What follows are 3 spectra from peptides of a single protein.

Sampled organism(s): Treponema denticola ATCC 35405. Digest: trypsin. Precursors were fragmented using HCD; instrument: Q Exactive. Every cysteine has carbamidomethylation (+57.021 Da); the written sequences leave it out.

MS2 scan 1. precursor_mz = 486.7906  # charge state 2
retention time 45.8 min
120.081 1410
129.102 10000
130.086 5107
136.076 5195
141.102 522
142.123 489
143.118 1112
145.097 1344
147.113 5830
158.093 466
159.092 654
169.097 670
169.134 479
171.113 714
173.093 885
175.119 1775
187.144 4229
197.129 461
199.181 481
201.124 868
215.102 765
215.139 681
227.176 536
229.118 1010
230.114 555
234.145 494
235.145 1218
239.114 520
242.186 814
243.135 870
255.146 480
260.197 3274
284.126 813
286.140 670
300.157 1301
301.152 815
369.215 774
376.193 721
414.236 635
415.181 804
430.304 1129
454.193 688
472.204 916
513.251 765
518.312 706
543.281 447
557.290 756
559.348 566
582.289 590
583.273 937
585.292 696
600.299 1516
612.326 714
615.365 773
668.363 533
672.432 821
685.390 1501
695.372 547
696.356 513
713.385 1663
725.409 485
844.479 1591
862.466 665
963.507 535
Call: KGDLEGILK
P(correct): 99%
Ion assignments:
129.102 y1-H2O
130.086 y1-NH3
147.113 y1
169.097 b2-NH3
242.186 y2-H2O
260.197 y2
284.126 b3-NH3
286.140 int. GDL
300.157 int. LEG
301.152 b3
414.236 b4
415.181 int. GDLE
430.304 y4
543.281 b5
559.348 y5
582.289 b6-H2O
583.273 b6-NH3
600.299 b6
672.432 y6
685.390 a7
695.372 b7-H2O
696.356 b7-NH3
713.385 b7
844.479 y8
Probable second peptide in the scan: TITAGLVDAHTHLVHGGSR/4 at m/z 486.26, with y1 175.119, b2 215.139, y4 376.193, y5 513.251, y6 612.326, y7 725.409, y8 862.466

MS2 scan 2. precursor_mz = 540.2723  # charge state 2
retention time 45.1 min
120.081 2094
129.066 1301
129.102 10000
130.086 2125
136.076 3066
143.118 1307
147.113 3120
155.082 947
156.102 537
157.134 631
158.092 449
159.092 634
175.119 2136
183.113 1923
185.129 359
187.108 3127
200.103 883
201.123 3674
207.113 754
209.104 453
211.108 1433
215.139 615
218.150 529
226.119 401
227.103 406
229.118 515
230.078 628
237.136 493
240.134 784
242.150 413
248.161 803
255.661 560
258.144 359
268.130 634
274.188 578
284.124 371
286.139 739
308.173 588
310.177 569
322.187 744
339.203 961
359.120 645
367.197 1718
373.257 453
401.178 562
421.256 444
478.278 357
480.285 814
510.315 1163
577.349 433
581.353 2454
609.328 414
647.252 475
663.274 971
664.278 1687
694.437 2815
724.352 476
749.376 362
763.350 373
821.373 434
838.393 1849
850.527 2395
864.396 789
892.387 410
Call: AGINDELGYK
P(correct): 99%
Ion assignments:
129.066 b2
129.102 y1-H2O
130.086 y1-NH3
136.076 immonium Y
147.113 y1
242.150 b3
310.177 y2
359.120 int. NDE
367.197 y3
480.285 y4
609.328 y5
724.352 y6
821.373 y7-NH3
838.393 y7
Probable second peptide in the scan: EVGVIAHVVR/2 at m/z 539.82, with y1 175.119, b2 229.118, y2 274.188, b3 286.139, y3 373.257, y4 510.315, y5 581.353, y6 694.437, y8 850.527

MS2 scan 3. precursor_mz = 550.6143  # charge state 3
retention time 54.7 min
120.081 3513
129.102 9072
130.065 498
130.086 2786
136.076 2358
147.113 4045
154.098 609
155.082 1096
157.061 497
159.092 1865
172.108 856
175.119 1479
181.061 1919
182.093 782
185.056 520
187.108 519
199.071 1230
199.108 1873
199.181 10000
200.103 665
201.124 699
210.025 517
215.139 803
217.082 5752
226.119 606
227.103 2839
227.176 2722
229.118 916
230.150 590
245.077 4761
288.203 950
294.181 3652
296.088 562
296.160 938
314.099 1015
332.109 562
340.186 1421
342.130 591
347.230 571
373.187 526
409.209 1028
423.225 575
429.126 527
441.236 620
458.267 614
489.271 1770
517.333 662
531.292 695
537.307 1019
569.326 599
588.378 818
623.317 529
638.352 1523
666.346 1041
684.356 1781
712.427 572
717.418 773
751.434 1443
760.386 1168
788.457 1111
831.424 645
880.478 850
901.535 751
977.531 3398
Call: LIDESDPELTKDFK
P(correct): 99%
Ion assignments:
120.081 immonium F
129.102 y1-H2O
130.086 y1-NH3
147.113 y1
199.181 a2
227.176 b2
294.181 y2
314.099 int. DES-H2O
332.109 int. DES
340.186 int. PEL
342.130 int. DPE
409.209 y3
441.236 int. PELT
489.271 y8 2+
537.307 y4
569.326 int. PELTK
638.352 y5
684.356 int. PELTKD
751.434 y6
880.478 y7
977.531 y8
Probable second peptide in the scan: QALAEAGLSLK/2 at m/z 550.82, with b2 200.103, y3 347.230, y5 517.333, y7 717.418, y8 788.457, y9 901.535

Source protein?
Lipoprotein, putative (TDE_0993, Q73P07).

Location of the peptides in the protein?
KGDLEGILK (63-71), LIDESDPELTKDFK (72-85), AGINDELGYK (295-304).

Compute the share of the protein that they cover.
Covered residues: 33/477 (7%).